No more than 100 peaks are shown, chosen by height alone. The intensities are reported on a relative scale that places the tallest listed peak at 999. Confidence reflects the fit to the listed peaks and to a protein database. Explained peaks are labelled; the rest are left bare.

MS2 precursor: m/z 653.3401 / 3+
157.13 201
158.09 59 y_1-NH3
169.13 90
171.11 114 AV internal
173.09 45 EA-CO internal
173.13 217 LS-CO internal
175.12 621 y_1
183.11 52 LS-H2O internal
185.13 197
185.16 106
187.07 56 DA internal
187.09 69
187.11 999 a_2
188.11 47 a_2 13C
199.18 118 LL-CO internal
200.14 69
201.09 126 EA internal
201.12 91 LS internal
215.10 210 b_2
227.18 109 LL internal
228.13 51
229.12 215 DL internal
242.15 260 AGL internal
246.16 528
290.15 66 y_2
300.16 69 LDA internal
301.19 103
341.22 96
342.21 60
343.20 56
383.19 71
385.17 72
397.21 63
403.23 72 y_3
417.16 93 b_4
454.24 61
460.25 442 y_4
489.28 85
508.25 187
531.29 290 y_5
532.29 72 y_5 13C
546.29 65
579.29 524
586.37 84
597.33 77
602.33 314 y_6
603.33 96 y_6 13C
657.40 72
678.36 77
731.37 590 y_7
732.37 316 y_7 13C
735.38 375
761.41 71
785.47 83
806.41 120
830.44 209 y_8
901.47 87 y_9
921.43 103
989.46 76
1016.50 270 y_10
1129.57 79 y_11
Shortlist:
1) DVSDLSVLLDAVEAAGLDR, probability 99%
Theoretical neutral mass: 1957.0004 Da
Mass error: -1.0 ppm
Explained intensity: 62%
Residues the ladder does not order: D1-V2, S3-D4, L5-L8

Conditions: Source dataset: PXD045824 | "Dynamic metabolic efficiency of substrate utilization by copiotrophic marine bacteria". The study's record names Alteromonas macleodii and Ruegeria pomeroyi DSS-3. The proteins had been digested by trypsin. Measurements were performed with Orbitrap Fusion as the instrument.